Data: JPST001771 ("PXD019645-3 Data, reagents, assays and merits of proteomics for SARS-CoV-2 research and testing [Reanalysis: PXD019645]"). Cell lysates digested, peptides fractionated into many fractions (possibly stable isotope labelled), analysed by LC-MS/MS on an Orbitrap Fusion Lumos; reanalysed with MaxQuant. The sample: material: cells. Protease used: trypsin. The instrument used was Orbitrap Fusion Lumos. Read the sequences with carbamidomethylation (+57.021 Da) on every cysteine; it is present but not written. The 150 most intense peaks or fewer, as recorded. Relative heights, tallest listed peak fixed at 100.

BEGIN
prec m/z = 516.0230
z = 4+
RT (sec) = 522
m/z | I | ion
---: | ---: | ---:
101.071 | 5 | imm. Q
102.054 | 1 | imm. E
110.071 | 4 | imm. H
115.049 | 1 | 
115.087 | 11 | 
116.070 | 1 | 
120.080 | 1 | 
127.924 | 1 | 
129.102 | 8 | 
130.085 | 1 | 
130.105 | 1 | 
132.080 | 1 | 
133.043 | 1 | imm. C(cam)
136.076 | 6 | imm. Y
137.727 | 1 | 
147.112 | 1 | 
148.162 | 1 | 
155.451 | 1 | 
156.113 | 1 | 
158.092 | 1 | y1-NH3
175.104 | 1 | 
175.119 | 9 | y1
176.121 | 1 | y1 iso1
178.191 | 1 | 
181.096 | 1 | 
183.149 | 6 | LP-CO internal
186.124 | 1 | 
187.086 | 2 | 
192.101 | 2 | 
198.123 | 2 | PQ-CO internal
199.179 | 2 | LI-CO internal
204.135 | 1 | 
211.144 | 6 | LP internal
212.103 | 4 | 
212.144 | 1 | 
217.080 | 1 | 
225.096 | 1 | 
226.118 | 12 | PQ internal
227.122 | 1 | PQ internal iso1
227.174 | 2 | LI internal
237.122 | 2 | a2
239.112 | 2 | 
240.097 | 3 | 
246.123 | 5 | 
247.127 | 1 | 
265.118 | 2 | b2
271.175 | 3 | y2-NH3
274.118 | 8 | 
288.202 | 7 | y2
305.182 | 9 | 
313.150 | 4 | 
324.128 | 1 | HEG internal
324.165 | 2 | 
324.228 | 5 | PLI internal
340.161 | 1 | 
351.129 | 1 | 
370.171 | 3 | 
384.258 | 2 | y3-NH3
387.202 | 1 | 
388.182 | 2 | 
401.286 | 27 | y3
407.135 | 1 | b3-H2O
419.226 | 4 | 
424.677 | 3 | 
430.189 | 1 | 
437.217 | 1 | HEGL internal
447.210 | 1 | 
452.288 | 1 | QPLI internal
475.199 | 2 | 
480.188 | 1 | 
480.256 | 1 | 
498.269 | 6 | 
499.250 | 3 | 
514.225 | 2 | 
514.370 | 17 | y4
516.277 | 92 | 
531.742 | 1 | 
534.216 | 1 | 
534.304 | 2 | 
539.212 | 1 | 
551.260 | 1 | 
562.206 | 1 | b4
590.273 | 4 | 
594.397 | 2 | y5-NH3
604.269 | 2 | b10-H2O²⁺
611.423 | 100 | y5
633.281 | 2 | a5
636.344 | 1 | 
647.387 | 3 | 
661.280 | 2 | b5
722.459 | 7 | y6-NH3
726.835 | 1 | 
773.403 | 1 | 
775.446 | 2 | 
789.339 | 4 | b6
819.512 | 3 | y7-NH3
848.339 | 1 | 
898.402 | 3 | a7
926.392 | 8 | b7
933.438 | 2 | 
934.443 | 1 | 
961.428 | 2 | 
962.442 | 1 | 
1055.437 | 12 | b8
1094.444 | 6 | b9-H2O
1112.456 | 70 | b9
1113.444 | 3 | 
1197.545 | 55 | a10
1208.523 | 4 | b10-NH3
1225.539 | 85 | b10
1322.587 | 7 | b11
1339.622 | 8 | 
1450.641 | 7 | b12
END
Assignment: YTCHVQHEGLPQPLILR (firm, 99%)
PTMs: only the fixed ones
Formula: C92H145N27O25S
Theoretical neutral mass: 2060.0626 Da
Share of listed intensity explained: 68%
Bond coverage: 14 of 16
Measured neutral mass: 2060.063 Da